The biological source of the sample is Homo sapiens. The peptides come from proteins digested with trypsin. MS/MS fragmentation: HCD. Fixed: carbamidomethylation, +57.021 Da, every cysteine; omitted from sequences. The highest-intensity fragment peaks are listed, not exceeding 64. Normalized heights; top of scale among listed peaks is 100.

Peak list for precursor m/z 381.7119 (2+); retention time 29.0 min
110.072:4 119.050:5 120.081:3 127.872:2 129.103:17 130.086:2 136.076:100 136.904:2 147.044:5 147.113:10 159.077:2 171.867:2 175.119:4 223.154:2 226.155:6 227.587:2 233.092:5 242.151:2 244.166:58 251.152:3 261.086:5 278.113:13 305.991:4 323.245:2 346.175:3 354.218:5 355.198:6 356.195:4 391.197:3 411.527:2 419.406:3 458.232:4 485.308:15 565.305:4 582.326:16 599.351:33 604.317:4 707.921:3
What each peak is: 129.103: y1-H2O | 130.086: y1-NH3 | 136.076: imm Y | 147.113: y1 | 226.155: y2-H2O | 242.151: LQ internal | 244.166: y2 | 261.086: b2-NH3 | 278.113: b2 | 355.198: y3-NH3 | 356.195: NLQ internal | 391.197: b3 | 485.308: y4 | 582.326: y5-NH3 | 599.351: y5
Shortlist: {"YNLQPK": "near certain"}
Chemical formula: C35H55N9O10
Explained intensity: 80%
Bond coverage: 5 of 5
Protein: Phosphopentomutase (PGM2, Q96G03)
Organism: Homo sapiens
Measured neutral mass: 761.409 Da